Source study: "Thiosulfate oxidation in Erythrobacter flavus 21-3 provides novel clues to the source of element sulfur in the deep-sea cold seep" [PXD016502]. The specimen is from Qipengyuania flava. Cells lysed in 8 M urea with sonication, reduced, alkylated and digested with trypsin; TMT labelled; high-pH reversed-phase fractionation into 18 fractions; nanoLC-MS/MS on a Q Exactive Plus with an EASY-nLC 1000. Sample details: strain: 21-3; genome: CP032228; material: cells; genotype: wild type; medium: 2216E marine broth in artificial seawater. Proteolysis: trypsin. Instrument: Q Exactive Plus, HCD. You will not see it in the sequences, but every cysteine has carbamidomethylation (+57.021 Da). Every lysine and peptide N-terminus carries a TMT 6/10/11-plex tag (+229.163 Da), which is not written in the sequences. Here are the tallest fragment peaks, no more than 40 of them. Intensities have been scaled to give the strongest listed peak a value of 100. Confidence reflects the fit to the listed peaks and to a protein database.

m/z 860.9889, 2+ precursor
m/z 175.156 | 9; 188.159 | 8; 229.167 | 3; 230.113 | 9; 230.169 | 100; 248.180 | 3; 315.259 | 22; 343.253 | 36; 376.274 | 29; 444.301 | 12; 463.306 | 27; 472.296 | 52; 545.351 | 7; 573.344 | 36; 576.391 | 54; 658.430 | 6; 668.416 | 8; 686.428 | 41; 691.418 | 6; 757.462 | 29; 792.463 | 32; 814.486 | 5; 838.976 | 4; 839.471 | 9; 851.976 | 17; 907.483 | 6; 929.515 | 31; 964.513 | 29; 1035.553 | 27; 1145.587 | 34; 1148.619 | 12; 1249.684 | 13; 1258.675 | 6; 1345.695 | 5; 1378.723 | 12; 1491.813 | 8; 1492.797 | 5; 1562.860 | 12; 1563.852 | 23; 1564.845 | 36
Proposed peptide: LETLAGDTDLSK (confidence 0.99)
PTMs: only the fixed ones | Theoretical neutral mass: 1719.9660 Da | Precursor mass error: -1.6 ppm | Explained intensity: 84% | Backbone bonds with an ion: 11 of 11 | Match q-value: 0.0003 | Protein: ATP-dependent protease ATPase subunit HslU (hslU, A0A3T1CL19) | Residues: 418-429 | Protein's organism: Qipengyuania flava | Order not shown by the fragments: none
Marked peaks:
230.169 → tag ion
576.391 → y3+
472.296 → b2+
686.428 → b4+
343.253 → b1+
573.344 → b3+
1145.587 → b9+
792.463 → y5+
929.515 → b7+
376.274 → y1+
757.462 → b5+
964.513 → y7+
463.306 → y2+
1035.553 → y8+
315.259 → a1+
851.976 → parent-H2O++
1249.684 → y10+
444.301 → a2+
1148.619 → y9+
1378.723 → y11+
668.416 → b4-H2O+
545.351 → a3+
658.430 → a4+
691.418 → y4+
1258.675 → b10+
907.483 → y6+
814.486 → b6+
1345.695 → b11+